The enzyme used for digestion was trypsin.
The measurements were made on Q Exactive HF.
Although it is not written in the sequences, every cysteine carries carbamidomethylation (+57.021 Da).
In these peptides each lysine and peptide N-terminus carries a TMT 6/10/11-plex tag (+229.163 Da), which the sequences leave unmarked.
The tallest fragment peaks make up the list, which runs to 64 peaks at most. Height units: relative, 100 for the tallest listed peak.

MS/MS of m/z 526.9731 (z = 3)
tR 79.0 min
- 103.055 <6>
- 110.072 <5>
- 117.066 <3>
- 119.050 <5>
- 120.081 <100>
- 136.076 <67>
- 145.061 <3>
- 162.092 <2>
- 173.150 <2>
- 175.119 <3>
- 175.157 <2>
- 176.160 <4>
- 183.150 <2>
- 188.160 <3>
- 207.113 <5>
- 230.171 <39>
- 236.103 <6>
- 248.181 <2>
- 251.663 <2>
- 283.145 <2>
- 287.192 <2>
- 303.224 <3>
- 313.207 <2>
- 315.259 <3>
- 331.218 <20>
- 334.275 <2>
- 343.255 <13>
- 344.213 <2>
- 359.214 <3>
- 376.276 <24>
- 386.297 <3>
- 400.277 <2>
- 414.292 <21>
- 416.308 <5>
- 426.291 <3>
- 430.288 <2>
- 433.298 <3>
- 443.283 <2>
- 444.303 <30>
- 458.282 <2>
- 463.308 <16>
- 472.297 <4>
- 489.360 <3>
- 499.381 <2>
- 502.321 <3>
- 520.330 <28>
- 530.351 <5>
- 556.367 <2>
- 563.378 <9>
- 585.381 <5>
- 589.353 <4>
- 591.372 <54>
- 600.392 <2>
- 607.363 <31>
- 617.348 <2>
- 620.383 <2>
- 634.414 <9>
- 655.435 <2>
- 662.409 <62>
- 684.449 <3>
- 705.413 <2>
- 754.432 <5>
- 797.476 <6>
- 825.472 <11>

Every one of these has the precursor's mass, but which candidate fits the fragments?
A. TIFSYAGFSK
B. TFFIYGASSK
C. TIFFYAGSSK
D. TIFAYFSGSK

Final answer: D, TIFAYFSGSK.

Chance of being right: 0.99
Peak annotations: 117.066: int. SG-CO, 120.081: imm(F), 136.076: imm(Y), 145.061: int. SG, 230.171: tag ion, 251.663: y3-H2O²⁺, 303.224: a1, 331.218: b1, 376.276: y1, 416.308: a2, 426.291: b2-H2O, 444.303: b2, 463.308: y2, 502.321: y3-H2O, 520.330: y3, 563.378: a3, 589.353: y4-H2O, 591.372: b3, 607.363: y4, 634.414: a4, 662.409: b4, 754.432: y5, 797.476: a5, 825.472: b5